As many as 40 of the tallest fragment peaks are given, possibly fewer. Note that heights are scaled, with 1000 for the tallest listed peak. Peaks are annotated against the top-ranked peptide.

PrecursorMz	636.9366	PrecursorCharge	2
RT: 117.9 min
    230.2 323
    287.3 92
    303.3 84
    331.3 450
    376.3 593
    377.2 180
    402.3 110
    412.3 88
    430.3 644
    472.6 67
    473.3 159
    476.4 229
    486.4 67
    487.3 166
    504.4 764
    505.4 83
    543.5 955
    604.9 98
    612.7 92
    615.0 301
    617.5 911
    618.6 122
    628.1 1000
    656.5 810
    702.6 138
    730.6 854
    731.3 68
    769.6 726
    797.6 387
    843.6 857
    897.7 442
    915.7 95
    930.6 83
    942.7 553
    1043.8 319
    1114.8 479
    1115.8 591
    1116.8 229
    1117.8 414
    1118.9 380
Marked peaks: 376.3: y_1 | 504.4: y_2 | 617.5: y_3 | 730.6: y_4 | 843.6: y_5 | 942.7: y_6 | 331.3: b_1 | 430.3: b_2 | 543.5: b_3 | 656.5: b_4 | 769.6: b_5 | 897.7: b_6 | 486.4: y_2-18 | 487.3: y_2-17 | 412.3: b_2-18 | 303.3: a_1 | 402.3: a_2 | 628.1: parent-18^2 | 377.2: y_1 13C | 505.4: y_2 13C | 618.6: y_3 13C
Likeliest peptide: (tmt)-TVLLLQK(tmt)
ID confidence: 0.85
Other possibilities: none
Modifications: a TMT 6/10/11-plex tag on the N-terminus and a TMT 6/10/11-plex tag on K7
Elemental formula: C54[13C]8H111N11[15N]2O14
Monoisotopic mass: 1271.8583 Da
Neutral mass: 1271.859 Da

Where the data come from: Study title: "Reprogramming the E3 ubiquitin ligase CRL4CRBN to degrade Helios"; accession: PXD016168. Sample: Homo sapiens. Conditions of this sample: run type: fraction series; strain: Jurkat; material: cells; health: T-cell acute lymphoblastic leukemia cell line; time: 4 hours; tmt channels: vehicle (DMSO) x3, ALV1 1 µM, ALV2 1 µM; fraction: 16. Protease: trypsin. Fragmentation was carried out by CID, with Orbitrap Fusion Lumos as the instrument. Fragment tolerance: 0.5 m/z.